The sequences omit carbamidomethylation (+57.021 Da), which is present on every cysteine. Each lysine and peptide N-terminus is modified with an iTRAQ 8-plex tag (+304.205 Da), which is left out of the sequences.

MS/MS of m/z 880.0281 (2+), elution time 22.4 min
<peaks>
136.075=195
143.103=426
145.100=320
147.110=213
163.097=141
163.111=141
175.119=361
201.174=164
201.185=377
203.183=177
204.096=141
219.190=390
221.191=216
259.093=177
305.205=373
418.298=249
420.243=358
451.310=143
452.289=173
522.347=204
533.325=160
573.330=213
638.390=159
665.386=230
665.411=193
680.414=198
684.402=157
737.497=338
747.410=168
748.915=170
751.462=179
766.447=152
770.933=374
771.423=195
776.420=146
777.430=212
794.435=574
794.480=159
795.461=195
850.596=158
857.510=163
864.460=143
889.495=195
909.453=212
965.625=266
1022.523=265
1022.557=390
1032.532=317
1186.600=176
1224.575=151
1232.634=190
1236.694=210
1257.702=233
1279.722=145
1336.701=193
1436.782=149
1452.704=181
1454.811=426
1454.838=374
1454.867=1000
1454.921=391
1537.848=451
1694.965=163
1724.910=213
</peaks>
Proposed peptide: KLDEYLLTR (confidence 99%)
Mods: only the fixed ones; Calculated mass: 1758.0501 Da; Precursor mass error: -4.8 ppm; Explained intensity: 16%; Neutral mass: 1758.042 Da
Assigned peaks: y1 175.12 | y5 665.39 | y6 794.44 | y7 909.45 | y8 1022.56 | b2 850.60 | b3 965.63 | y6-H2O 776.42 | Y immonium 136.08

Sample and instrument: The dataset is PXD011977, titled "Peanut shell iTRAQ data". Sample: Arachis hypogaea. Sample details: run type: fraction series; material: shell; extract: high-pH reversed-phase peptide fraction; itraq channels: mixed treatment conditions. Proteolysis: trypsin. Data were collected on TripleTOF 5600.